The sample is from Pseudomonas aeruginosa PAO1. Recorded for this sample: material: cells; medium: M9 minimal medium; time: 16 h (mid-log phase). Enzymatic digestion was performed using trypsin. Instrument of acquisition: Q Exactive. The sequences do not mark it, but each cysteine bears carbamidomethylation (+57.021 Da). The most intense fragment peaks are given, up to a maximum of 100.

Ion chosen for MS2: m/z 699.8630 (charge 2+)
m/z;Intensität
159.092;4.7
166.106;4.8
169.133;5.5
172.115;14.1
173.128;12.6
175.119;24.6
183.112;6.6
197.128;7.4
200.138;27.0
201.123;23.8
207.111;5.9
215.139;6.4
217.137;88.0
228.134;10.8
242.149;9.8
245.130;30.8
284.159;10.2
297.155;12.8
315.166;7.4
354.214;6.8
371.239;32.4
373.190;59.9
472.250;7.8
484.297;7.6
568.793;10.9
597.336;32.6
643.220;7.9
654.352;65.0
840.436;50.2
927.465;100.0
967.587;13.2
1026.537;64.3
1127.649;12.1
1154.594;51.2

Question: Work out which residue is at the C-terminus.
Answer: Residue: arginine (R).

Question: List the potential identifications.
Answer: MIQVSWGPEPVR
How sure: 0.99

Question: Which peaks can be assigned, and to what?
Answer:
m/z 159.092: immonium W
m/z 169.133: int PV-CO
m/z 175.119: y1
m/z 197.128: int PV
m/z 200.138: int QV-CO
m/z 217.137: a2
m/z 228.134: int QV
m/z 242.149: int IQ
m/z 245.130: b2
m/z 297.155: int QVS-H2O
m/z 315.166: int QVS
m/z 354.214: y3-NH3
m/z 371.239: y3
m/z 373.190: b3
m/z 568.793: y10-H2O^2
m/z 597.336: y5
m/z 654.352: y6
m/z 840.436: y7
m/z 927.465: y8
m/z 1026.537: y9
m/z 1154.594: y10

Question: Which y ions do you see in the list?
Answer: y1, y3, y5, y6, y7, y8, y9 and y10.